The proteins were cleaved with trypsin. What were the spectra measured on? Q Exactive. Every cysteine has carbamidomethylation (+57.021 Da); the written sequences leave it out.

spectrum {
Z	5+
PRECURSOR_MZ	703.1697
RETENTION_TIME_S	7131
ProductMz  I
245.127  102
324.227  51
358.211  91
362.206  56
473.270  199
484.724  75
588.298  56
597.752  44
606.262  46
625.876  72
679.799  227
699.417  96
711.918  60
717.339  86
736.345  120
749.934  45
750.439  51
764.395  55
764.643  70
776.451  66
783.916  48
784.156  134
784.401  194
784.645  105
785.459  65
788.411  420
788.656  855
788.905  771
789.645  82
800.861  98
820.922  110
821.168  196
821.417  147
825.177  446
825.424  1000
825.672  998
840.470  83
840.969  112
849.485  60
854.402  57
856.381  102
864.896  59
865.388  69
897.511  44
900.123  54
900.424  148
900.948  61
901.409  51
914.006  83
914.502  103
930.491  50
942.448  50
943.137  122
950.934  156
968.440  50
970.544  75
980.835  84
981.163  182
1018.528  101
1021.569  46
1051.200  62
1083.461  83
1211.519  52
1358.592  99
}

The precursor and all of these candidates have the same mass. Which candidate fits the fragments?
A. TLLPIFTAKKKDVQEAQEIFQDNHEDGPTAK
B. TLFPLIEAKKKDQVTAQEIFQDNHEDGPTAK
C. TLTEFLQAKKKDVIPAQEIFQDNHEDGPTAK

TLFPLIEAKKKDQVTAQEIFQDNHEDGPTAK (B).

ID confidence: 0.99
Labelled peaks: 473.27: y5, 588.30: y6, 717.34: y7, 854.40: y8, 968.44: y9, 484.72: y9^2, 1083.46: y10, 1211.52: y11, 606.26: y11^2, 1358.59: y12, 679.80: y12^2, 736.35: y13^2, 800.86: y14^2, 864.90: y15^2, 900.42: y16^2, 950.93: y17^2, 900.12: y24^3, 943.14: y25^3, 980.84: y26^3, 1018.53: y27^3, 362.21: b3, 597.75: y11-NH3^2, 856.38: y15-NH3^2, 324.23: internal PLI, 358.21: internal LFP, 981.16: y26^3 isotope